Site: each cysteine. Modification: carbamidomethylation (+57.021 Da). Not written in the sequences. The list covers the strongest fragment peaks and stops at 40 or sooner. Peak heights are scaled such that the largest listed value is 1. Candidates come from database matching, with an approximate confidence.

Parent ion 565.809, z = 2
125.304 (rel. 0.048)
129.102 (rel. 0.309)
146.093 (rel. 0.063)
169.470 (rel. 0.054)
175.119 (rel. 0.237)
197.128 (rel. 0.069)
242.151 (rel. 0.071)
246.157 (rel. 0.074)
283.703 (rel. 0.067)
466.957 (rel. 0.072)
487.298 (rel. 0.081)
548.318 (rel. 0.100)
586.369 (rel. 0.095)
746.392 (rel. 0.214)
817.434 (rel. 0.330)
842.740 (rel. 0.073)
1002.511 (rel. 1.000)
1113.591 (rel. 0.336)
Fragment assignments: y1 at 175.119 | y2 at 246.157 | y4 at 487.298 | y5 at 586.369 | y6 at 746.392 | y7 at 817.434 | y9 at 1002.511 | QL internal at 242.151
Leading candidate: KGQACVQLAR (very strong, 99%)
Elemental formula: C46H83N17O14S
Calculated monoisotopic mass: 1129.6026 Da
Bonds covered: 7 of 9
Measured neutral mass: 1129.603 Da
Stretches of unproven order: G2-Q3, Q7-L8

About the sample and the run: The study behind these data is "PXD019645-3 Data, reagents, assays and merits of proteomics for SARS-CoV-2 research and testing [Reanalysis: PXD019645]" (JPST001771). Sample conditions: material: cells. The protease here was trypsin. The spectra were recorded on Orbitrap Fusion Lumos.